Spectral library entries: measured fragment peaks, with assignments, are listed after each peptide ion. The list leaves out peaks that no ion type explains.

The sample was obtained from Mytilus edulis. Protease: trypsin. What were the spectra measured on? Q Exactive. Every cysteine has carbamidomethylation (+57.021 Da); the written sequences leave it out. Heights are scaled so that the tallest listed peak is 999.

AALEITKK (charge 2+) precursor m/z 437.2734
74.06	69	immonium T
84.04	79	immonium E-H2O
84.08	303	immonium K-NH3
86.10	999	immonium L/I
101.11	11	immonium K
102.06	62	immonium E
115.09	400	a2
129.10	397	y1-H2O
130.09	110	y1-NH3
143.08	208	b2
147.11	205	y1
256.16	51	b3
257.20	43	y2-H2O
275.21	94	y2
314.17	43	internal-ALE
343.23	17	internal-ITK
344.18	12	internal-EIT
356.22	15	internal-LEI
357.21	14	a4
366.24	132	y6++
376.25	119	y3
385.21	44	b4
401.75	77	y7++
457.27	18	internal-LEIT
471.33	11	y4-H2O
489.34	198	y4
600.37	69	y5-H2O
618.38	300	y5
731.46	211	y6
802.50	19	y7
Posterior probability: 99%

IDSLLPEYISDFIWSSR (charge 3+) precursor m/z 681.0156
159.09	169	immonium W
199.11	89	internal-PE-CO
201.12	146	a2
227.10	117	internal-PE
229.12	178	b2
261.16	65	internal-FI
298.14	400	b3-H2O
316.15	400	b3
349.18	88	y3
350.13	85	internal-SDF
390.16	367	internal-PEY
429.23	140	b4
503.25	143	internal-LPEY
535.26	999	y4
648.34	401	y5
705.30	91	internal-PEYISD
795.41	357	y6
910.44	147	y7
911.44	148	y7 M+1
997.47	896	y8
1110.54	151	y9
1273.61	120	y10
Posterior probability: 99%

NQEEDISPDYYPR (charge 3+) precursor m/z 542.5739
136.08	448	immonium Y
158.09	26	y1-NH3
175.12	181	y1
185.09	124	internal-SP
201.12	118	internal-IS
213.09	286	internal-PD
226.08	141	b2-NH3
243.11	253	b2
255.14	251	y2-NH3
272.17	231	y2
372.15	136	b3
376.15	130	internal-PDY
396.69	27	y6-H2O++
405.69	325	y6++
435.24	203	y3
484.17	69	b4-NH3
501.19	60	b4
502.17	33	internal-QEED
539.21	24	internal-PDYY
598.21	54	b5-H2O
598.30	999	y4
599.20	78	b5-NH3
616.22	248	b5
696.30	33	y5-NH3
713.32	726	y5
810.38	828	y6
897.40	126	y7
Posterior probability: 99%